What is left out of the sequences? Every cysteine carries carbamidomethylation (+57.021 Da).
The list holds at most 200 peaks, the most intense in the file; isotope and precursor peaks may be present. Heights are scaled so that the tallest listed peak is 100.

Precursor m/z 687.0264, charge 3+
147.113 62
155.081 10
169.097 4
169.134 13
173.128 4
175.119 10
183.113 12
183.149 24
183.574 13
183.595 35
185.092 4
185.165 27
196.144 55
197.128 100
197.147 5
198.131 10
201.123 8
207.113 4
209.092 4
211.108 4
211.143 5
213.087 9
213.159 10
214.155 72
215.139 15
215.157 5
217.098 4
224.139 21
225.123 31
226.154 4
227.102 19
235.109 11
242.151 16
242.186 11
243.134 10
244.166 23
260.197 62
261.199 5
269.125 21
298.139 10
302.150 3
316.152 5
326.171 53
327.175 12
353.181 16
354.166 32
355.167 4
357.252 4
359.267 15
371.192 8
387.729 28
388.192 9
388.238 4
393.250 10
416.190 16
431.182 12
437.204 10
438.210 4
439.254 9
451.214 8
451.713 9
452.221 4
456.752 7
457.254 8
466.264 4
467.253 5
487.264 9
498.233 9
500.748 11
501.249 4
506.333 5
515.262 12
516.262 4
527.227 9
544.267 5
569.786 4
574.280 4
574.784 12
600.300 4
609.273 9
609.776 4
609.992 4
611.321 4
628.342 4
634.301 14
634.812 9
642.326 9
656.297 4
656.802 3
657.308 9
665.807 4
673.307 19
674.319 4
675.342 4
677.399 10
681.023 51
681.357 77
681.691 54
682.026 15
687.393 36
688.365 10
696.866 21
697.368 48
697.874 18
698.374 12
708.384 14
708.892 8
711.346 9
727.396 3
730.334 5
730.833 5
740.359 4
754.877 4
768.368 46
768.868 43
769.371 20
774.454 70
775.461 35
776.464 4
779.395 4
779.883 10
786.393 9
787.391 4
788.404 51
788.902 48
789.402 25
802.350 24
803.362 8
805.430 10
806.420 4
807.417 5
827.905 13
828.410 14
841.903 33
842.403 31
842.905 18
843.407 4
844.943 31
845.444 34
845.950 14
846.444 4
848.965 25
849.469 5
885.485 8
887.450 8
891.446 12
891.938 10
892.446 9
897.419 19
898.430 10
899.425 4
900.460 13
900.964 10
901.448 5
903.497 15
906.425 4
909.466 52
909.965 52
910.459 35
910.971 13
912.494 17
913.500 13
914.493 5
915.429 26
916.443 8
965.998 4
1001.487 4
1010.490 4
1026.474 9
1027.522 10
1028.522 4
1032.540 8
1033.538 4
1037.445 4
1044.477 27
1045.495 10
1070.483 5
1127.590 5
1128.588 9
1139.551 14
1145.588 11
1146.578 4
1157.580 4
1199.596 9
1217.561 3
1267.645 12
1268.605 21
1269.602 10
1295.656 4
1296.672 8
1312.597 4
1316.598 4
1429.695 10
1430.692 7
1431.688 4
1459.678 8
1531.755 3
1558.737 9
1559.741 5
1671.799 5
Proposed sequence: QIEICNRLEEPGNFVLK
Conf.: secure
Share of listed intensity explained: 57%
Backbone bonds with an ion: 13 of 16
Species: Homo sapiens
Order not fixed by the main ion series: N6-L8, G12-N13
Labelled peaks:
* 147.11 = y1
* 260.20 = y2
* 359.27 = y3
* 506.33 = y4
* 677.40 = y6
* 774.45 = y7
* 387.73 = y7^2
* 903.50 = y8
* 1032.54 = y9
* 708.38 = y12^2
* 788.40 = y13^2
* 844.94 = y14^2
* 909.47 = y15^2
* 966.00 = y16^2
* 242.15 = b2
* 371.19 = b3
* 1027.52 = b8
* 242.19 = y2-H2O
* 885.49 = y8-H2O
* 1128.59 = y10-NH3
* 779.40 = y13-H2O^2
* 779.88 = y13-NH3^2
* 900.46 = y15-H2O^2
* 224.14 = b2-H2O
* 225.12 = b2-NH3
* 353.18 = b3-H2O
* 354.17 = b3-NH3
* 466.26 = b4-H2O
* 467.25 = b4-NH3
* 897.42 = b7-NH3
* 1139.55 = b9-NH3
* 569.79 = b9-H2O^2
* 1268.61 = b10-NH3
* 634.30 = b10-H2O^2
* 711.35 = b12-H2O^2
* 768.37 = b13-H2O^2
* 841.90 = b14-H2O^2
* 891.45 = b15-H2O^2
* 214.16 = a2
* 681.02 = p-H2O^3
* 681.36 = p-NH3^3
* 155.08 = internal PG
* 185.17 = internal VL-CO
* 209.09 = internal EP-H2O
* 213.16 = internal VL
* 215.14 = internal IE-CO
* 227.10 = internal EP
* 243.13 = internal IE
* 269.13 = internal PGN
* 416.19 = internal PGNF
* 431.18 = internal CNR
* 515.26 = internal PGNFV
* 544.27 = internal ICNR
* 628.34 = internal PGNFVL
* 215.16 = a2 13C
* 261.20 = y2 13C
* 355.17 = b3-NH3 13C
* 516.26 = internal PGNFV 13C
* 681.69 = p-NH3^3 13C
* 682.03 = p-NH3^3 13C2
* 768.87 = b13-H2O^2 13C
* 769.37 = b13-H2O^2 13C2
* 775.46 = y7 13C
* 776.46 = y7 13C2
* 788.90 = y13^2 13C
* 789.40 = y13^2 13C2
* 842.40 = b14-H2O^2 13C
* 842.91 = b14-H2O^2 13C2
* 843.41 = b14-H2O^2 13C3
* 845.44 = y14^2 13C
* 845.95 = y14^2 13C2
* 898.43 = b7-NH3 13C
* 899.43 = b7-NH3 13C2
* 900.96 = y15-H2O^2 13C
* 909.97 = y15^2 13C
* 910.46 = y15^2 13C2
* 1028.52 = b8 13C
* 1033.54 = y9 13C
* 1269.60 = b10-NH3 13C

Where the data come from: Species of origin: Homo sapiens. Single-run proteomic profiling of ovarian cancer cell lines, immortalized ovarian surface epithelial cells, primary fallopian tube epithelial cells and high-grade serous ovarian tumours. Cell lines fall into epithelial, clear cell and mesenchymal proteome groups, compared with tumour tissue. Sample details: material: high-grade serous ovarian tumour tissue; clinical group: high-grade serous ovarian cancer. Protease: trypsin. How were the ions fragmented? By HCD.